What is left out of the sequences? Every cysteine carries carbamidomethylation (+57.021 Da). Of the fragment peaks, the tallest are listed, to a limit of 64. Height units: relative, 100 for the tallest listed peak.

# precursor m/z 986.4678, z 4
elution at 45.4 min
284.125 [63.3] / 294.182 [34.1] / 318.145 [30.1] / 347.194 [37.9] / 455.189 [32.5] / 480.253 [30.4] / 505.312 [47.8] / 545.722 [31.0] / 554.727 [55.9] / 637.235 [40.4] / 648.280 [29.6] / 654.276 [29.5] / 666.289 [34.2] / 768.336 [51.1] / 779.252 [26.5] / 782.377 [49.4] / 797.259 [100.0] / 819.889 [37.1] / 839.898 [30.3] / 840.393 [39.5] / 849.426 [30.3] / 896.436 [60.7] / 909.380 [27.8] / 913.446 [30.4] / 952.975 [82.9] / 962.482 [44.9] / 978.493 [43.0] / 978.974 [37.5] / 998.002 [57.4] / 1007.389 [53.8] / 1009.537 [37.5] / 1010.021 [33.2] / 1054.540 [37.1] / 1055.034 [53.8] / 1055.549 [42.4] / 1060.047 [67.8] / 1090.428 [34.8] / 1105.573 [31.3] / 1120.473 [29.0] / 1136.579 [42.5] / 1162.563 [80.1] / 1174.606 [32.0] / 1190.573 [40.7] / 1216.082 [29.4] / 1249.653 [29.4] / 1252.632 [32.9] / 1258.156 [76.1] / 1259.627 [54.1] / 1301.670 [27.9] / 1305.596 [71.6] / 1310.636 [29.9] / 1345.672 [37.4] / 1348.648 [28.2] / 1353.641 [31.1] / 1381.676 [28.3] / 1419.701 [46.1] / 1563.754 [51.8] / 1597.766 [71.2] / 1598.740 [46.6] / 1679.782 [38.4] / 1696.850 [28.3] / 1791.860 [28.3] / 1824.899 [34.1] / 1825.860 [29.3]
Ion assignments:
  347.19 y3
  480.25 y9-NH3^2+
  648.28 b6-H2O
  666.29 b6
  839.90 y15-H2O^2+
  840.39 y15-NH3^2+
  909.38 b8
  962.48 y17^2+
  998.00 y18^2+
  1054.54 y19^2+
  1055.03 y19^2+ isotope
  1105.57 y10
  1120.47 b11-H2O
  1216.08 y21^2+
  1252.63 y11
  1259.63 y22^2+
  1353.64 y24^2+
  1381.68 y12
  1597.77 y14
  1679.78 y15-NH3
  1696.85 y15
  1824.90 y16
  1825.86 b34-NH3^2+
Match: FTCSAVNEAGTVSTSCYLAVQVSEEFEKETTAVAEK
Confidence: high
Other contenders: -
Modified residues: only the fixed ones; Formula: C168H264N42O63S2; Precursor mass error: +5.9 ppm; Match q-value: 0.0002; Residues the ladder does not order: F1-V6, N7-E8, A9-V12, S13-T14, C16-Y17, S23-E24, E27-V33, A34-K36
Looks chimeric with: CPDYTCPITFSSPADITILLDGSASVGSHNFDTTKR/4 at m/z 986.72, with y4 505.31, b6 797.26, y10 1162.56, y13 1419.70, y15 1563.75, y17 1791.86

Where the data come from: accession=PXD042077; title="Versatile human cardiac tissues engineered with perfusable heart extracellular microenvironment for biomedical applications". The sample is from Sus scrofa domesticus. Conditions of this sample: material: decellularized heart extracellular matrix hydrogel. The digestion used trypsin. Note that the data were acquired on Q Exactive HF with HCD fragmentation.